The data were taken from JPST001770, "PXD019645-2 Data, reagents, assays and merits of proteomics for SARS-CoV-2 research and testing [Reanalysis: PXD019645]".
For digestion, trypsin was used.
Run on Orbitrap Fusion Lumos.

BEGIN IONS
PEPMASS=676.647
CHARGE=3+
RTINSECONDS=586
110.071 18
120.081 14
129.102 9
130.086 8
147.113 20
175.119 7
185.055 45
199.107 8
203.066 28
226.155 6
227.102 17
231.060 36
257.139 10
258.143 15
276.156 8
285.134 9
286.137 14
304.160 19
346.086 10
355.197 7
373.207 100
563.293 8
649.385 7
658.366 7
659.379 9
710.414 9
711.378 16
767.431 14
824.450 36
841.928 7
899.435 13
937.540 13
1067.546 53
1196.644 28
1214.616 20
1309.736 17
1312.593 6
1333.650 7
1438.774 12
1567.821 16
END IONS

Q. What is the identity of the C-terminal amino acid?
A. K = lysine.

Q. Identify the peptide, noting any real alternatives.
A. DDDDEEIGGPKEELIPEK (prob. 99%)

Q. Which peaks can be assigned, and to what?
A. 129.102 -> y1-H2O, 130.086 -> y1-NH3, 147.113 -> y1, 199.107 -> int. PE-CO, 203.066 -> a2, 226.155 -> int. PK, 227.102 -> int. PE, 231.060 -> b2, 258.143 -> y2-H2O, 276.156 -> y2, 346.086 -> b3, 355.197 -> y3-H2O, 373.207 -> y3, 710.414 -> y6-H2O, 841.928 -> y15++, 899.435 -> y16++, 1196.644 -> y11, 1309.736 -> y12, 1438.774 -> y13, 1567.821 -> y14

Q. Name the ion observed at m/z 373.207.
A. mz=373.207; ion=y3; description=the last 3 residues (PEK), charge 1+

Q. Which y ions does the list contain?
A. y1, y2, y3, y11, y12, y13, y14, y15 and y16.

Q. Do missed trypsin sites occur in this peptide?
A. Total missed: 1 (after K11).